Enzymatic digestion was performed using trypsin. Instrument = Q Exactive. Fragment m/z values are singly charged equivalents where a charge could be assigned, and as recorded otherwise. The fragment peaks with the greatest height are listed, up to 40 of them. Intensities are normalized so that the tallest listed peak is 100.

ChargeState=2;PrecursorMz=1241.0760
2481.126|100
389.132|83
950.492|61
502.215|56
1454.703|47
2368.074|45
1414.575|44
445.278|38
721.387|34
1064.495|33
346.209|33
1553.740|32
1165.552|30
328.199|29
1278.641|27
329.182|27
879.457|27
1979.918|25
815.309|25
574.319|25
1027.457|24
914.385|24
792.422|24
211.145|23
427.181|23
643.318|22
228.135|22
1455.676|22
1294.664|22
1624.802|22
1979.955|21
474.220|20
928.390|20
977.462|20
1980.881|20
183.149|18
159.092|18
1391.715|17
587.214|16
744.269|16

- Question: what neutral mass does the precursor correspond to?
  2480.137 Da, from (m/z − 1.00728) × 2.

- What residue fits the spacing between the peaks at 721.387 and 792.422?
  Gap: 71.035 | Match: alanine (A) | Residue mass: 71.037

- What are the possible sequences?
    IPMC[Carbamidomethyl]PEEAVC[Carbamidomethyl]SSAVASAFEVQAK (prob. 99%)

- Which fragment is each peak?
  346.209 is y3 | 445.278 is y4 | 574.319 is y5 | 721.387 is y6 | 792.422 is y7 | 879.457 is y8 | 950.492 is y9 | 1294.664 is y13 | 1454.703 is y14 | 1624.802 is y16 | 1979.955 is y19 | 2368.074 is y22 | 211.145 is b2 | 502.215 is b4 | 928.390 is b8 | 1027.457 is b9 | 328.199 is y3-H2O | 329.182 is y3-NH3 | 1414.575 is b13-H2O | 183.149 is a2 | 474.220 is a4 | 228.135 is int(VQ) | 389.132 is int(PMC[Carbamidomethyl]) | 427.181 is int(PEEA) | 744.269 is int(PMC[Carbamidomethyl]PEE)